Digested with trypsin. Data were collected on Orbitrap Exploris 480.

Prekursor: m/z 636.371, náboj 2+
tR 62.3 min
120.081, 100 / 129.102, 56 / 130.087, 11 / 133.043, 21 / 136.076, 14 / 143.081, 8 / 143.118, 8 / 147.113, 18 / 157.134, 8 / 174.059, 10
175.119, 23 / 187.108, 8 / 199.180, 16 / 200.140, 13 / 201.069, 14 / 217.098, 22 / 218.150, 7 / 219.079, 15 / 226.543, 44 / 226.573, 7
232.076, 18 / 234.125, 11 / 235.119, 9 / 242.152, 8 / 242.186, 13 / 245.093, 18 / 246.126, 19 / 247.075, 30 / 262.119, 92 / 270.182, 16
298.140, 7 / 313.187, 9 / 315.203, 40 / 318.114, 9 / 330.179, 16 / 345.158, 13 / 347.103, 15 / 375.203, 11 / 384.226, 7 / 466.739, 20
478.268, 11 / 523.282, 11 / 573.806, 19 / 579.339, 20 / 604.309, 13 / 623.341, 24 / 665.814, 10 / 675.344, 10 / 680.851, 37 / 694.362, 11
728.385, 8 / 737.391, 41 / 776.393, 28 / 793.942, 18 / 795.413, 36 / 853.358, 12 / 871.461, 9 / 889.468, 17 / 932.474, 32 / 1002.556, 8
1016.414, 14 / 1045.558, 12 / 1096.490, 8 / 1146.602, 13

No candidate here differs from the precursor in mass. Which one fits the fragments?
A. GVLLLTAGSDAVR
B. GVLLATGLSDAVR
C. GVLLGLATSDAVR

Chosen: A (GVLLLTAGSDAVR). b and y ions matched: 7 for A, 4 for B and 4 for C.

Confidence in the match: high, 99%
Marked peaks: [(129.102, "a_2"), (776.393, "y_8"), (175.119, "y_1"), (889.468, "y_9"), (270.182, "b_3"), (242.186, "a_3"), (604.309, "y_6"), (675.344, "y_7"), (871.461, "y_9-H2O"), (1002.556, "y_10")]